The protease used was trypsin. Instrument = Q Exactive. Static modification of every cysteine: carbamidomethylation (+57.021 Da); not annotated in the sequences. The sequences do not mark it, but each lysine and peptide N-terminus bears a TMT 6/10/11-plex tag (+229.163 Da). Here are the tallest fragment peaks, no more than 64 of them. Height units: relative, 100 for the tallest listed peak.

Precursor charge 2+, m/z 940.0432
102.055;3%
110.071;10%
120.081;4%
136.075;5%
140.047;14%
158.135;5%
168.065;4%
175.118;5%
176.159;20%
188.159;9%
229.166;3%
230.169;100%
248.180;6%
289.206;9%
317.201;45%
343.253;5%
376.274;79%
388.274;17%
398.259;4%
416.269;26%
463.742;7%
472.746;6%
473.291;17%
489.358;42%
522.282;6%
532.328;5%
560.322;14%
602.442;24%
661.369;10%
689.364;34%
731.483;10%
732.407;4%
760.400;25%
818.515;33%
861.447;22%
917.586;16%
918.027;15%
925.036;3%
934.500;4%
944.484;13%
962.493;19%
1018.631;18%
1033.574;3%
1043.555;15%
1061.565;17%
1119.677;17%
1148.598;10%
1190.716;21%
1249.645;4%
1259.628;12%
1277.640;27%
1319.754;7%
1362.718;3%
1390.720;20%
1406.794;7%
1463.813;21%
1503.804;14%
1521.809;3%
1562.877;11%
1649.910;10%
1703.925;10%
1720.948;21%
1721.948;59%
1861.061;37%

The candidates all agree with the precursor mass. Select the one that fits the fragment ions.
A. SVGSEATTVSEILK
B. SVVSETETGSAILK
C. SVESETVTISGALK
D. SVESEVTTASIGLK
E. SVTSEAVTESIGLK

(A)

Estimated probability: 0.99
Labelled peaks:
* 102.055 = imm E
* 230.169 = cleaved tag
* 289.206 = a1
* 317.201 = b1
* 376.274 = y1
* 388.274 = a2
* 398.259 = b2-H2O
* 416.269 = b2
* 473.291 = b3
* 489.358 = y2
* 532.328 = a4
* 560.322 = b4
* 602.442 = y3
* 661.369 = a5
* 689.364 = b5
* 731.483 = y4
* 732.407 = y12(2+)
* 760.400 = b6
* 818.515 = y5
* 861.447 = b7
* 917.586 = y6
* 934.500 = a8
* 944.484 = b8-H2O
* 962.493 = b8
* 1018.631 = y7
* 1033.574 = a9
* 1043.555 = b9-H2O
* 1061.565 = b9
* 1119.677 = y8
* 1148.598 = b10
* 1190.716 = y9
* 1249.645 = a11
* 1259.628 = b11-H2O
* 1277.640 = b11
* 1319.754 = y10
* 1362.718 = a12
* 1390.720 = b12
* 1406.794 = y11
* 1463.813 = y12
* 1503.804 = b13
* 1562.877 = y13